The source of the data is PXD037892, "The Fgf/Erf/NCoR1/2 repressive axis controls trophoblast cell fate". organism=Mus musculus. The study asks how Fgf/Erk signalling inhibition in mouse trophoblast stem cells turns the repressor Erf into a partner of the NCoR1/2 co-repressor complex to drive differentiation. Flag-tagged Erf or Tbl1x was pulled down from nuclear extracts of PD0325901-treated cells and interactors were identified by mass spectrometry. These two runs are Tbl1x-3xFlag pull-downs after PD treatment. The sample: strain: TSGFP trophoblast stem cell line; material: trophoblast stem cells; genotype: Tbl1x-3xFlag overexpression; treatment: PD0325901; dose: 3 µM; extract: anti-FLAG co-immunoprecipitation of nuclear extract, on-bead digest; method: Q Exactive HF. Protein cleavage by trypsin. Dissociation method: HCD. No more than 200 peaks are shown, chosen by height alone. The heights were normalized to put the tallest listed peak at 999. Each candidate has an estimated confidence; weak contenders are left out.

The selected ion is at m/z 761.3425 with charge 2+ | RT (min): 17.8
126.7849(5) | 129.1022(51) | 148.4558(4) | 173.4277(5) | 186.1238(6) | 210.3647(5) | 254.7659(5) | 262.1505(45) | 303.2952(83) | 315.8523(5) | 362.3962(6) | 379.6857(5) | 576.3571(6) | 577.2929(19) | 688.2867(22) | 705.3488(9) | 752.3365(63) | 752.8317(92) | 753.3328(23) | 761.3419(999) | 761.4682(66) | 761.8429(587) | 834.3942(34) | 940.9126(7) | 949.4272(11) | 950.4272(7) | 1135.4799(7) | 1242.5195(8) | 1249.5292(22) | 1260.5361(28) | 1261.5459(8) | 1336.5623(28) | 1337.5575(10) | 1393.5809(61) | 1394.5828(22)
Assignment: KGSGGGEDEQSVESR
P(correct): 0.99
Modifications: none
Chemical formula: C58H96N20O28
Monoisotopic mass: 1520.6703 Da
Cleavages seen: 9 of 14
Protein match: G patch domain-containing protein 8 (Gpatch8, A2A6A1)
Location: 484-498
Protein's organism: Mus musculus
Residues whose order the peaks leave open: G6-E7, S11-E13, S14-R15
Annotated peaks: 262.1505 [y2]; 577.2929 [y5]; 705.3488 [y6]; 834.3942 [y7]; 949.4272 [y8]; 1135.4799 [y10]; 1249.5292 [y12]; 1336.5623 [y13]; 1393.5809 [y14]; 186.1238 [b2]; 688.2867 [b8]; 1260.5361 [b13]; 1242.5195 [b13-18]; 752.3365 [parent-18^2]; 752.8317 [parent-17^2]; 761.3419 [parent^2]; 753.3328 [parent-17^2 13C]; 761.8429 [parent^2 13C]; 950.4272 [y8 13C]; 1261.5459 [b13 13C]; 1337.5575 [y13 13C]; 1394.5828 [y14 13C]